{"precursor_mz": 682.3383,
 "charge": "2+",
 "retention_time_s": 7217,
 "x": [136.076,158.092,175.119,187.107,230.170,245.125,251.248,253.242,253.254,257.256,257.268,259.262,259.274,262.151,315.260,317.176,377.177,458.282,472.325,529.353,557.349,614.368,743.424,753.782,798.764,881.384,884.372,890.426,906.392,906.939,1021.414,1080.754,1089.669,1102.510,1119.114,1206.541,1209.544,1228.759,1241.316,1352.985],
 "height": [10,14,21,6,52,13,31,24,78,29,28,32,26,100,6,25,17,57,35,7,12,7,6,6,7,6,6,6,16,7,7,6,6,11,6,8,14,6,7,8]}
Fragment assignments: 158.092 [y(1)-NH3], 175.119 [y(1)], 230.170 [cleaved tag], 245.125 [y(2)-NH3], 262.151 [y(2)], 315.260 [a(1)], 377.177 [y(3)], 458.282 [b(2)], 529.353 [a(3)], 557.349 [b(3)], 743.424 [b(4)], 906.392 [y(7)], 1021.414 [y(8)], 1102.510 [b(7)]
Leading candidate: (tmt)-LDVWEDDSR - 0.99
PTMs: a TMT 6/10/11-plex tag on the N-terminus; Intensity explained: 44%; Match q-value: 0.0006; Order taken from the database: E5-D6

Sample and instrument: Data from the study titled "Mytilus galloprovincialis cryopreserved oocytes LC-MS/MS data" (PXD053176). The sample analysed here came from Mytilus galloprovincialis. Sample details: material: oocytes; multiplexed conditions: seawater control, DMSO 1.5 M, ethylene glycol 1.5 M, each cryoprotectant with flash freezing or monitored slow freezing; fraction: 2. Protease used: trypsin. The measurements were made on LTQ Orbitrap Elite.